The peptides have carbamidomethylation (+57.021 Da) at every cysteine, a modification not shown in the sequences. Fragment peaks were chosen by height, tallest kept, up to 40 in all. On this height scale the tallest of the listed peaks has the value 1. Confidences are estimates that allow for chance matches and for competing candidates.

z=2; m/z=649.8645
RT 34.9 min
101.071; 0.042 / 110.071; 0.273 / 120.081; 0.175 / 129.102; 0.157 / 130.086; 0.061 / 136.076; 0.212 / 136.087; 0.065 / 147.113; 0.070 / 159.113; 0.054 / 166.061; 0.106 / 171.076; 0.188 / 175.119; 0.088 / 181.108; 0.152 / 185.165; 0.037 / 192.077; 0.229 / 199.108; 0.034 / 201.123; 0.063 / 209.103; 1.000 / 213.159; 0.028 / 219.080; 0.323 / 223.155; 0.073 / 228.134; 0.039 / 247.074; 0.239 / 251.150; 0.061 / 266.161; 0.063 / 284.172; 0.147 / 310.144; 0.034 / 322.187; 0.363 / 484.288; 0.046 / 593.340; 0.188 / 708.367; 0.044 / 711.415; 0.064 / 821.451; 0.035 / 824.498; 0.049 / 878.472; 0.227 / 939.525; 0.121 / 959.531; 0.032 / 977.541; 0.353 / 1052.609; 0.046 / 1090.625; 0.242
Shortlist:
1. AHIVGIDIFTGR [99%]
Mods: none | Precursor error: +0.1 ppm | Bond coverage: 7 of 11 | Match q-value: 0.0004 | Protein: Eukaryotic translation initiation factor 5A (PF3D7_1204300, Q8I603) | Protein's organism: Plasmodium falciparum | Precursor neutral mass: 1297.714 Da | Order taken from the database: A1-H2, I8-G11
Assignments: Imm-H = 110.071; Imm-F = 120.081; y1 = 175.119; a2 = 181.108; IV-CO internal = 185.165; b2 = 209.103; IV internal = 213.159; HI-CO internal = 223.155; HI internal = 251.150; b3 = 322.187; y5 = 593.340; y6 = 708.367; y7 = 821.451; y8 = 878.472; y9-H2O = 959.531; y9 = 977.541; y10 = 1090.625
Likely also present: DMIDINLSIHK, 2+, precursor 649.84. Ions: y1 = 147.113; b2 = 247.074; y2 = 284.172; y4 = 484.288; y6 = 711.415; y7 = 824.498; y8 = 939.525; y9 = 1052.609

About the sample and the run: The sample analysed here came from Plasmodium falciparum 3D7. Experimental condition: strain: 3D7; genotype: PfMed31 HA-tagged; treatment: bait: PfMed31-HA. The digesting enzyme was trypsin. MS used: Q Exactive.